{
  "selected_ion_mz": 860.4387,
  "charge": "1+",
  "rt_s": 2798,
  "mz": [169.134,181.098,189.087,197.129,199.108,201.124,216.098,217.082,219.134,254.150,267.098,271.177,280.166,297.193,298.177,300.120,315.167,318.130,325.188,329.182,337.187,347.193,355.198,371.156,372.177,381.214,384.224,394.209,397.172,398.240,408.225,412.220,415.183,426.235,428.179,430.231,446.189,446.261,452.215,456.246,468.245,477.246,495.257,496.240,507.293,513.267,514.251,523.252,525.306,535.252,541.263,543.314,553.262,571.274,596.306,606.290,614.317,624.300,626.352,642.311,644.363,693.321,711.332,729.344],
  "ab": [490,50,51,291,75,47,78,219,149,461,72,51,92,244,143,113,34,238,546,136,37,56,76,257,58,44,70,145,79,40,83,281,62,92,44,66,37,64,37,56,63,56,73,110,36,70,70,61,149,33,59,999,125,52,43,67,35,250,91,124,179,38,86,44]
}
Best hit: SETPVGASI
Posterior probability: 99%
Chemical formula: C36H61N9O15; Calculated mass: 859.4287 Da; Matched intensity: 74%; Bond coverage: 7 of 8; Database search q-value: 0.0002
What each peak is: 169.134 [PV-CO internal] | 181.098 [TP-H2O internal] | 189.087 [a2] | 197.129 [PV internal] | 199.108 [TP internal] | 201.124 [y2-H2O] | 216.098 [GAS internal] | 217.082 [b2] | 219.134 [y2] | 254.150 [PVG internal] | 280.166 [TPV-H2O internal] | 298.177 [TPV internal] | 315.167 [VGAS internal] | 318.130 [b3] | 325.188 [PVGA internal] | 329.182 [y4-H2O] | 347.193 [y4] | 355.198 [TPVG internal] | 397.172 [b4-H2O] | 412.220 [PVGAS internal] | 415.183 [b4] | 446.261 [y5] | 496.240 [b5-H2O] | 514.251 [b5] | 525.306 [y6-H2O] | 543.314 [y6] | 553.262 [b6-H2O] | 571.274 [b6] | 614.317 [a7] | 624.300 [b7-H2O] | 626.352 [y7-H2O] | 642.311 [b7] | 644.363 [y7] | 711.332 [b8-H2O] | 729.344 [b8]

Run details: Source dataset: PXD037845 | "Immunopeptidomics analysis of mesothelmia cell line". Organism of origin: Homo sapiens. Cryomilled cells lysed in IGEPAL buffer; HLA-I complexes captured with W6/32 antibody, eluted with 10% acetic acid, RP-HPLC fractionated into 48 fractions concatenated to 10; nanoLC C18 Orbitrap Fusion DDA, HCD, no enzyme. Take into account that no protease digestion was applied to these peptides. Spectrometer: Orbitrap Fusion.